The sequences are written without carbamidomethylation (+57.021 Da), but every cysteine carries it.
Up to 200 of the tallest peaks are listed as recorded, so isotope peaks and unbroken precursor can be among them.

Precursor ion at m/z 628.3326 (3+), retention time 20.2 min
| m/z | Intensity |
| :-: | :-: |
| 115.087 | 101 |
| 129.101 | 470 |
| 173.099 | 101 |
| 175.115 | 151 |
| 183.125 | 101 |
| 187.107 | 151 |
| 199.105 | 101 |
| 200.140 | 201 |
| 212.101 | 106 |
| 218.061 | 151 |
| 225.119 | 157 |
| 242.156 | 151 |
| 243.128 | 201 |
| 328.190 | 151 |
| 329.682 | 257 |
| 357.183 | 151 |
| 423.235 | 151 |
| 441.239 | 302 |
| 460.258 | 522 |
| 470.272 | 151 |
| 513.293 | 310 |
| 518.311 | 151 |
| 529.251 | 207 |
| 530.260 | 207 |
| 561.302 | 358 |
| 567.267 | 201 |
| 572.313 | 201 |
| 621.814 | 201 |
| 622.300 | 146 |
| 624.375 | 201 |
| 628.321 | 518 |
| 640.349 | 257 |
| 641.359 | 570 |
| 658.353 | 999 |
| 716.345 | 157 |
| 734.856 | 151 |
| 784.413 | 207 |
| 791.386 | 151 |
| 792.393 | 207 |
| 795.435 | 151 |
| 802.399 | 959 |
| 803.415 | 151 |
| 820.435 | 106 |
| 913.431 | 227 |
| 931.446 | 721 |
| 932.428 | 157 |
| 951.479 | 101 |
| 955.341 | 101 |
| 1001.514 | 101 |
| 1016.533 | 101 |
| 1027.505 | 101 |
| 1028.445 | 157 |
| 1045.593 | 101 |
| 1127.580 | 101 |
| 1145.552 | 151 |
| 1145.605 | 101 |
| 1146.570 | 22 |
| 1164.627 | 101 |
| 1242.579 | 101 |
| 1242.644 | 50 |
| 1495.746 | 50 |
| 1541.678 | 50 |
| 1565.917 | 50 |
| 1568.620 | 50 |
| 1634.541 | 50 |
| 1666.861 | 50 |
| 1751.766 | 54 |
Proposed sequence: AKEAIQPTLEGSPTGGQAK 0.90
PTMs: none; Calculated mass: 1881.9796 Da; Explained intensity: 50%; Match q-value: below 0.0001; Protein's organism: Cyprinus carpio; Precursor neutral mass: 1881.976 Da
Explained peaks: 658.35 = y7 | 802.40 = y9 | 931.45 = y10 | 641.36 = b6 | 460.26 = y5 | 129.10 = y1-H2O | 561.30 = y6 | 513.29 = b5 | 441.24 = internal-PTLE | 329.68 = y7 2+ | 640.35 = y7-H2O | 913.43 = y10-H2O | 200.14 = b2 | 621.81 = y13 2+ | 1027.51 = y11-NH3 | 1127.58 = y12-H2O | 1242.64 = y13 | 1666.86 = y17-NH3

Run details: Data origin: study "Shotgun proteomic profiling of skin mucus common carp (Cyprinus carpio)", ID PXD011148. The sample was prepared from Cyprinus carpio. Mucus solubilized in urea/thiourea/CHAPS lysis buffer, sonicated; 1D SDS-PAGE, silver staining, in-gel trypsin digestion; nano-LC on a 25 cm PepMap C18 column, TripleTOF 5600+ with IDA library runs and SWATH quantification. Proteins were proteolysed with trypsin. Spectrometer: TripleTOF 5600.